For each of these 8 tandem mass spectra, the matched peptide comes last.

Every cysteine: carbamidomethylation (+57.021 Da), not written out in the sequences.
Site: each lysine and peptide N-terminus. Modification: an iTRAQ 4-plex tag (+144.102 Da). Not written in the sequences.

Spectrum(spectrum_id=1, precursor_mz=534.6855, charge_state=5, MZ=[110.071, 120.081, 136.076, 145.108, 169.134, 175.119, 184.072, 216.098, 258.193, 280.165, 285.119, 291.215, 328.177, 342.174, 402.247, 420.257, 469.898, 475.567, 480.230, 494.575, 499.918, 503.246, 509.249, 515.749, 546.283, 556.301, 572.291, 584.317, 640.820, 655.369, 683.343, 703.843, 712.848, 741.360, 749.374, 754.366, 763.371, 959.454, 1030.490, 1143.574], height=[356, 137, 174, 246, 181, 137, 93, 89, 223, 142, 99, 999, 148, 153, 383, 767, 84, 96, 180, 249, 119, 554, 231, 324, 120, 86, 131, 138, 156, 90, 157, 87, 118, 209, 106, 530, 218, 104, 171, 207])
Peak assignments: y1 +K at 291.215, y2 +E at 420.257, b1 +L at 258.193, b3 +CQ at 546.283, b4 +H at 683.343, b4(2+) at 342.174, b6 +FE at 959.454, b6(2+) at 480.230, b7 +A at 1030.490, b7(2+) at 515.749, b8 +L at 1143.574, b8(2+) at 572.291, b9(2+) +H at 640.820, b11(2+) +SG at 712.848, b11(3+) at 475.567, b12(2+) +T at 763.371, b12(3+) at 509.249, y2-H2O at 402.247, b11-H2O(2+) at 703.843, b12-H2O(2+) at 754.366, internal-TN at 216.098, immonium H at 110.071, immonium F at 120.081, tag ion at 145.108
Best match: LCQHFEALHSGTPVTNSLLEK, almost certain
Error: +0.9 ppm; Intensity explained: 70%; Cleavages seen: 11 of 20

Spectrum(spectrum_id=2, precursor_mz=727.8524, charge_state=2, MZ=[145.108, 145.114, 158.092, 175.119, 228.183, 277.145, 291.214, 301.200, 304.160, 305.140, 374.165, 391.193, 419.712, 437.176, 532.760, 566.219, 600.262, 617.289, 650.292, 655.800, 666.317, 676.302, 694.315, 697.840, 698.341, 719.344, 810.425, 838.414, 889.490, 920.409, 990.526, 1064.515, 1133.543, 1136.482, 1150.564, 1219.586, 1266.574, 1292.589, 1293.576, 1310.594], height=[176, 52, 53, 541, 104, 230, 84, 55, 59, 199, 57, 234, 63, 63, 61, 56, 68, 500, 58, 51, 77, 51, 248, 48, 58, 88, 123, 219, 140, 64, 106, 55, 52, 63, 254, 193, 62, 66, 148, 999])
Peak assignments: y1 +R at 175.119, y2 +E at 304.160, y3 +S at 391.193, y5 +PE at 617.289, y6 +K at 889.490, y7 +T at 990.526, y8 +C at 1150.564, b1 +C at 305.140, b3 +CT at 566.219, b4 +K at 838.414, b4(2+) at 419.712, b6 +PE at 1064.515, b6(2+) at 532.760, y1-NH3 at 158.092, y3-NH3 at 374.165, y5-NH3 at 600.262, b7-H2O at 1133.543, a1 at 277.145, a2 at 437.176, a4 at 810.425, parent-NH3(2+) at 719.344, tag ion at 145.108
Best match: CCTKPESER, almost certain
Error: +0.4 ppm; Intensity explained: 58%; Cleavages seen: 7 of 8

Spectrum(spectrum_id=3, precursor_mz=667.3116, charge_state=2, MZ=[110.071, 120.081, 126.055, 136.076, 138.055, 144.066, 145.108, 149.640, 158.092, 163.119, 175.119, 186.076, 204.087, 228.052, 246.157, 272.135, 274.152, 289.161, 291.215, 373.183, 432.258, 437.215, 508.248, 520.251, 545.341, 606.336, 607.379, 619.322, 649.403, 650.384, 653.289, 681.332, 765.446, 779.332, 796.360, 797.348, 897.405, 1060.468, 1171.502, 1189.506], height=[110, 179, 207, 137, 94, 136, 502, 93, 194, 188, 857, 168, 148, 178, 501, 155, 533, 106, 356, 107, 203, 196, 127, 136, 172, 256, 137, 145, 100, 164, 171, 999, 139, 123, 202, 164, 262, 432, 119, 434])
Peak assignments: y1 +R at 175.119, y2 +N at 289.161, y6 at 681.332, y7 +D at 796.360, y8 +T at 897.405, y9 +Y at 1060.468, b1 +E at 274.152, b2 +Y at 437.215, b4 +TD at 653.289, b6 +GS at 797.348, y1-NH3 at 158.092, y2-NH3 at 272.135, y3-NH3 at 373.183, b3-H2O at 520.251, b6-H2O at 779.332, a1 at 246.157, immonium F at 120.081, immonium Y at 136.076, tag ion at 145.108
Best match: EYTDGSFTNR, almost certain
Error: +1.4 ppm; Intensity explained: 62%; Cleavages seen: 7 of 9

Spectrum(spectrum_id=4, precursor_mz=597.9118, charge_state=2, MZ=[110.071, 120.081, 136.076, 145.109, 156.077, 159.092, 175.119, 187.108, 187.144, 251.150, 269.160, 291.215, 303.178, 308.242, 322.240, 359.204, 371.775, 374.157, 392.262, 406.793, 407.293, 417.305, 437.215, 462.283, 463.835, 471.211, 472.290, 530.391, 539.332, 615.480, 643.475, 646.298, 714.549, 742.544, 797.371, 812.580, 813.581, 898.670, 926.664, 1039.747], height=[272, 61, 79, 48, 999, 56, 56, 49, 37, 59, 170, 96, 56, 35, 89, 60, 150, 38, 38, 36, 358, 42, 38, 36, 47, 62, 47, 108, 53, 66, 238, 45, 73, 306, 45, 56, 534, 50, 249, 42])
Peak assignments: y1 +H at 156.077, y2 +L at 269.160, b1 +K at 417.305, b2 +L at 530.391, b3 +L at 643.475, b4 +V at 742.544, b4(2+) at 371.775, b5 +A at 813.581, b5(2+) at 407.293, b6 +L at 926.664, b6(2+) at 463.835, b7 +L at 1039.747, y2-H2O at 251.150, a3 at 615.480, a4 at 714.549, a6 at 898.670, immonium H at 110.071, tag ion at 145.109
Best match: KLLVALLH, almost certain
Error: -1.1 ppm; Intensity explained: 77%; Cleavages seen: 7 of 7

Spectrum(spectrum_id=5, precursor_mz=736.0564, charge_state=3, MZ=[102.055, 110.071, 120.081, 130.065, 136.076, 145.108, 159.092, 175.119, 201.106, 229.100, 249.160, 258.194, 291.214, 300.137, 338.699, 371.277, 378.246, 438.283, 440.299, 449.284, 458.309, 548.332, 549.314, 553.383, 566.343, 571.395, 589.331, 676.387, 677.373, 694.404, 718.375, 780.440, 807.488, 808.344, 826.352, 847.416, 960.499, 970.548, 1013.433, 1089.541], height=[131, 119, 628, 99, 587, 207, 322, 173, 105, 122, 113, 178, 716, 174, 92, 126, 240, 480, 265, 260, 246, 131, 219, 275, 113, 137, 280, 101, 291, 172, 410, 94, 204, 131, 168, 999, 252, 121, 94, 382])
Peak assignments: y1 +K at 291.214, y2 +F at 438.283, y3 +Q at 566.343, y4 +Q at 694.404, y5 +I at 807.488, y6 +Y at 970.548, b1 +I at 258.194, b4 +TTE at 589.331, b5 +E at 718.375, b6 +E at 847.416, b7 +I at 960.499, b8 +E at 1089.541, y3-H2O at 548.332, y3-NH3 at 549.314, y4-H2O at 676.387, y4-NH3 at 677.373, immonium E at 102.055, immonium F at 120.081, immonium Y at 136.076, tag ion at 145.108
Best match: ITTEEEIEFYIQQFK, almost certain
Error: +1.1 ppm; Intensity explained: 66%; Cleavages seen: 12 of 14

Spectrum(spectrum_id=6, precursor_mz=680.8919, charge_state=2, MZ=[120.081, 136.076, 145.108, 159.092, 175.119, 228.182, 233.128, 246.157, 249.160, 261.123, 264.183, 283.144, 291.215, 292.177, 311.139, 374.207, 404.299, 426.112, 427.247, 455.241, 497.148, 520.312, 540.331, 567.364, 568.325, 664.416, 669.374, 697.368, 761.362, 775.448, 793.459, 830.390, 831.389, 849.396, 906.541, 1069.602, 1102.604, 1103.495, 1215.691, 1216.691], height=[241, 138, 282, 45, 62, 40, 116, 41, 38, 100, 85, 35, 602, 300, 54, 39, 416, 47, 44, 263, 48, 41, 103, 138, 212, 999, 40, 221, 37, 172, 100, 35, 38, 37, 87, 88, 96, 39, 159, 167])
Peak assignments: y1 +K at 291.215, y2 +L at 404.299, y3 +Y at 567.364, y4 +P at 664.416, y5 +E at 793.459, y6 +L at 906.541, y7 +Y at 1069.602, b1 +F at 292.177, b2 +Y at 455.241, b3 +L at 568.325, b4 +E at 697.368, y5-H2O at 775.448, a1 at 264.183, a2 at 427.247, a3 at 540.331, a4 at 669.374, internal-PY-CO at 233.128, internal-PY at 261.123, internal-PYL at 374.207, immonium F at 120.081, immonium Y at 136.076, tag ion at 145.108
Best match: FYLEPYLK, almost certain
Error: +0.8 ppm; Intensity explained: 82%; Cleavages seen: 7 of 7

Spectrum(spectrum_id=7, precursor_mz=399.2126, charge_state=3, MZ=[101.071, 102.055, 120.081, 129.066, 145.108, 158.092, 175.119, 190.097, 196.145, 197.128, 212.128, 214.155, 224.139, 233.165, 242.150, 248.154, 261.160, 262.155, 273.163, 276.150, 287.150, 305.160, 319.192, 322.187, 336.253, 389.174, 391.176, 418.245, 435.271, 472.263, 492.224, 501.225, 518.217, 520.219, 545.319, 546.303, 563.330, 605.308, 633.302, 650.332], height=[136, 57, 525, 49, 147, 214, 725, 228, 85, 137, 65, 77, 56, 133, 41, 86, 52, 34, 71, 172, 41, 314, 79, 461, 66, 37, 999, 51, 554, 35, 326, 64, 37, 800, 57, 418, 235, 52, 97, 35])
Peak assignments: y1 +R at 175.119, y2 +F at 322.187, y3 +L at 435.271, y4 +Q at 563.330, b1 +M at 276.150, b2 +D at 391.176, b3 +E at 520.219, b4 +L at 633.302, y1-NH3 at 158.092, y2-NH3 at 305.160, y3-NH3 at 418.245, y4-H2O at 545.319, y4-NH3 at 546.303, a1 at 248.154, a3 at 492.224, a4 at 605.308, internal-LQ-CO at 214.155, internal-LF-CO at 233.165, internal-LQ at 242.150, internal-LF at 261.160, immonium Q at 101.071, immonium E at 102.055, immonium F at 120.081, tag ion at 145.108
Best match: MDELQLFR, almost certain
Error: -2.4 ppm; Intensity explained: 86%; Cleavages seen: 7 of 7

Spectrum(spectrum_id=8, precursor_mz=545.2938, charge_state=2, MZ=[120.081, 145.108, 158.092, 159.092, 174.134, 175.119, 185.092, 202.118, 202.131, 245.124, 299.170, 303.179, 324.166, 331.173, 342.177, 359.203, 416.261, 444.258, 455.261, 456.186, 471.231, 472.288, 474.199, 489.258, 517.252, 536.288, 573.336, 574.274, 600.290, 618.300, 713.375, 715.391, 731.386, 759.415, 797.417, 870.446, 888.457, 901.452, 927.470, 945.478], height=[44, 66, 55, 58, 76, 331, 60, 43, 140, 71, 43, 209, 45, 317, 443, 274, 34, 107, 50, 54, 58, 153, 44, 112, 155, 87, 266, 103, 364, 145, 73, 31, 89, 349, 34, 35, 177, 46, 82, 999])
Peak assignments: y1 +R at 175.119, y3 +PS at 359.203, y4 +L at 472.288, y5 +T at 573.336, y6 +W at 759.415, y7 +E at 888.457, b1 +G at 202.131, b2 +E at 331.173, b3 +W at 517.252, b4 +T at 618.300, b5 +L at 731.386, y1-NH3 at 158.092, y2-NH3 at 245.124, y3-NH3 at 342.177, y4-NH3 at 455.261, y7-H2O at 870.446, b4-H2O at 600.290, b5-H2O at 713.375, a1 at 174.134, a2 at 303.179, a3 at 489.258, parent-H2O(2+) at 536.288, internal-PS at 185.092, immonium W at 159.092, tag ion at 145.108
Best match: GEWTLPSR, almost certain
Error: -0.5 ppm; Intensity explained: 70%; Cleavages seen: 6 of 7

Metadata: Sample: Mus musculus. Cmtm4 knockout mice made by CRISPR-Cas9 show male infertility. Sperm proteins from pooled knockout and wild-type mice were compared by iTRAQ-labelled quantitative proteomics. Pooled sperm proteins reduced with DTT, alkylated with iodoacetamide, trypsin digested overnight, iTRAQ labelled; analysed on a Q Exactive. Conditions of this sample: material: sperm; itraq mix: Cmtm4 knockout and wild type. Enzyme used for proteolysis: trypsin. Run on Q Exactive.